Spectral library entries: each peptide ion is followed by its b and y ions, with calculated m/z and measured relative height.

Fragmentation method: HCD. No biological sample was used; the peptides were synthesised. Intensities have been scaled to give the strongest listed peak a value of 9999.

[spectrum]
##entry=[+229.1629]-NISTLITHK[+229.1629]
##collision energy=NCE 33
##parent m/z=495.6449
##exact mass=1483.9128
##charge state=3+
257.171[8598] [y_2^2]  307.695[6699] [y_3^2]  344.213[900] [b_1]  364.237[1200] [y_4^2]
376.276[9999] [y_1]  420.779[200] [y_5^2]  457.297[1600] [b_2]  513.335[8900] [y_2]
544.329[1300] [b_3]  555.329[300] [b_8^2]  614.382[9198] [y_3]  645.377[7997] [b_4]
727.466[1400] [y_4]  758.461[7797] [b_5]  871.545[2300] [b_6]  972.593[900] [b_7]

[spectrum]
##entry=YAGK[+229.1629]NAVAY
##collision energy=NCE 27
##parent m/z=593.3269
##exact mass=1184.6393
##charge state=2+
182.081[7001] [y_1]  235.108[3000] [b_2]  253.118[8500] [y_2]  292.129[1100] [b_3]
352.187[1200] [y_3]  382.219[2500] [b_5^2]  417.737[8598] [b_6^2]  467.271[9999] [b_7^2]
502.790[6699] [b_8^2]  511.795[1600] [y_8^2]  649.387[7299] [b_4]  763.430[3501] [b_5]
834.467[9301] [b_6]  933.536[8900] [b_7]  951.546[6498] [y_7]

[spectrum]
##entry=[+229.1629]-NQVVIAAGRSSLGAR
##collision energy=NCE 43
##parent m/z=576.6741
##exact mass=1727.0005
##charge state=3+
175.119[6401] [y_1]  246.156[300] [y_2]  303.178[700] [y_3]  344.213[3200] [b_1]
373.717[100] [y_7^2]  416.262[500] [y_4]  437.746[200] [y_9^2]  472.272[9999] [b_2]
473.265[1999] [y_10^2]  503.294[800] [y_5]  529.807[200] [y_11^2]  571.340[5898] [b_3]
579.341[200] [y_12^2]  590.326[1400] [y_6]  628.875[200] [y_13^2]  656.880[200] [b_11^2]
670.409[3401] [b_4]  692.905[200] [y_14^2]  777.452[100] [b_14^2]  783.493[900] [b_5]
854.530[500] [b_6]  925.567[200] [b_7]  945.522[200] [y_10]  982.588[100] [b_8]
1058.607[200] [y_11]  1157.675[200] [y_12]

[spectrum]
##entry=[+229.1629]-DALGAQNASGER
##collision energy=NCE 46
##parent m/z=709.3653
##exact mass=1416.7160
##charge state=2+
175.119[6401] [y_1]  304.162[400] [y_2]  345.197[9999] [b_1]  361.183[900] [y_3]
416.234[6000] [b_2]  448.215[1000] [y_4]  519.252[1100] [y_5]  529.318[3501] [b_3]
586.340[7699] [b_4]  633.295[700] [y_6]  657.377[3999] [b_5]  761.354[400] [y_7]
785.435[1800] [b_6]  832.391[400] [y_8]  889.412[1200] [y_9]  899.478[800] [b_7]
970.516[200] [b_8]  1002.496[600] [y_10]  1073.533[2400] [y_11]

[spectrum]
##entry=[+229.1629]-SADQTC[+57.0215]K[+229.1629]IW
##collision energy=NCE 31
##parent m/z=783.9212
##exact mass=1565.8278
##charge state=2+
205.097[100] [y_1]  317.202[1700] [b_1]  388.239[1300] [b_2]  503.266[8900] [b_3]
625.334[9901] [b_7^2]  631.325[1500] [b_4]  675.439[1100] [y_3]  681.876[9999] [b_8^2]
732.373[1300] [b_5]  835.470[1600] [y_4]  892.403[1100] [b_6]  936.517[1400] [y_5]
1064.576[4099] [y_6]  1179.603[1500] [y_7]  1249.661[100] [b_7]  1250.640[1500] [y_8]

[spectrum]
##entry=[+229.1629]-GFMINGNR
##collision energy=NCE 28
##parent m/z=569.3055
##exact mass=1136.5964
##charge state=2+
175.119[8900] [y_1]  287.192[3100] [b_1]  289.162[500] [y_2]  346.183[1400] [y_3]
434.260[3501] [b_2]  460.226[1200] [y_4]  565.301[9999] [b_3]  573.310[2400] [y_5]
678.385[7797] [b_4]  704.351[2600] [y_6]  792.428[4599] [b_5]  849.449[2199] [b_6]
851.419[1400] [y_7]  963.492[5000] [b_7]

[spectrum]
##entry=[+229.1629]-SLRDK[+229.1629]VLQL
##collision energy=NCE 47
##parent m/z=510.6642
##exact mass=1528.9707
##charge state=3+
132.102[3542] [y_1]  260.160[2291] [y_2]  293.697[1459] [b_3^2]  317.202[6459] [b_1]
351.211[7709] [b_4^2]  415.289[2917] [y_5^2]  430.286[9999] [b_2]  529.840[1250] [b_5^2]
550.853[833] [y_7^2]  579.374[833] [b_6^2]  586.387[1250] [b_3]  635.916[417] [b_7^2]
701.414[5624] [b_4]

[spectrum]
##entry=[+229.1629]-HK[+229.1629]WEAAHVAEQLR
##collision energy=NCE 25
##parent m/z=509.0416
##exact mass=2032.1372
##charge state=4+
175.119[700] [y_1]  288.203[200] [y_2]  347.208[300] [b_4^3]  358.208[600] [y_6^2]
362.747[400] [b_2^2]  367.229[200] [b_1]  370.887[500] [b_5^3]  394.566[500] [b_6^3]
416.262[800] [y_3]  426.738[1500] [y_7^2]  440.252[6298] [b_7^3]  455.787[200] [b_3^2]
473.275[2600] [b_8^3]  496.954[1300] [b_9^3]  497.775[600] [y_9^2]  520.308[1700] [b_4^2]
539.968[500] [b_10^3]  545.304[2300] [y_4]  555.827[1899] [b_5^2]  582.654[200] [b_11^3]
591.345[9999] [b_6^2]  616.341[9701] [y_5]  620.349[200] [b_12^3]  659.875[4099] [b_7^2]
715.410[4399] [y_6]  852.469[300] [y_7]

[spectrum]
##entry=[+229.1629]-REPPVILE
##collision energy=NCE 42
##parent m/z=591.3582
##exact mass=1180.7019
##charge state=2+
148.060[1899] [y_1]  261.145[2500] [y_2]  355.213[9999] [b_4^2]  386.271[2700] [b_1]
404.748[9701] [b_5^2]  461.290[3999] [b_6^2]  473.297[200] [y_4]  515.314[2500] [b_2]
517.832[900] [b_7^2]  612.367[200] [b_3]  667.403[800] [y_6]  709.419[700] [b_4]
808.488[6401] [b_5]  921.572[1800] [b_6]

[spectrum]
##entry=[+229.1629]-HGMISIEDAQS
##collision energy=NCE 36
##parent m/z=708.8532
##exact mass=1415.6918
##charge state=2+
106.050[735] [y_1]  234.108[2059] [y_2]  305.146[294] [y_3]  367.229[3088] [b_1]
378.207[7792] [b_5^2]  424.251[1911] [b_2]  434.749[882] [b_6^2]  499.271[2206] [b_7^2]
555.291[9999] [b_3]  556.784[7792] [b_8^2]  592.303[588] [b_9^2]  668.375[9853] [b_4]
755.407[9853] [b_5]  868.491[3088] [b_6]  997.534[2646] [b_7]  1112.561[6176] [b_8]
1183.598[2059] [b_9]

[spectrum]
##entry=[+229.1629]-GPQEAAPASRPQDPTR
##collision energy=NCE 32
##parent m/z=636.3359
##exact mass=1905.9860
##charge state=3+
175.119[500] [y_1]  287.192[200] [b_1]  373.219[5400] [y_3]  512.303[100] [b_3]
597.825[400] [b_10^2]  598.313[200] [y_11^2]  633.831[400] [y_12^2]  641.346[400] [b_4]
712.383[300] [b_5]  713.358[400] [y_6]  767.894[9999] [b_13^2]  783.420[500] [b_6]
810.908[200] [y_15^2]  866.944[400] [b_15^2]

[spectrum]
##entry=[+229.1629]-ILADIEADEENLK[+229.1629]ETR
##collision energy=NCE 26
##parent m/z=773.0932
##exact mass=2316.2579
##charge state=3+
175.119[1100] [y_1]  276.167[5297] [y_2]  343.254[2600] [b_1]  381.737[200] [y_4^2]
405.209[300] [y_3]  438.279[200] [y_5^2]  456.338[1300] [b_2]  495.301[2400] [y_6^2]
527.375[600] [b_3]  559.822[2099] [y_7^2]  624.343[9999] [y_8^2]  642.402[3601] [b_4]
681.857[400] [y_9^2]  717.375[3501] [y_10^2]  755.486[800] [b_5]  762.467[200] [y_4]
781.897[300] [y_11^2]  838.439[4899] [y_12^2]  884.529[1600] [b_6]  895.952[700] [y_13^2]
931.471[1300] [y_14^2]  955.566[300] [b_7]  957.035[600] [b_13^2]  988.013[3200] [y_15^2]
1021.557[4099] [b_14^2]  1070.593[2700] [b_8]  1072.080[1100] [b_15^2]  1118.637[100] [y_7]
1199.636[500] [b_9]  1247.679[100] [y_8]  1328.678[500] [b_10]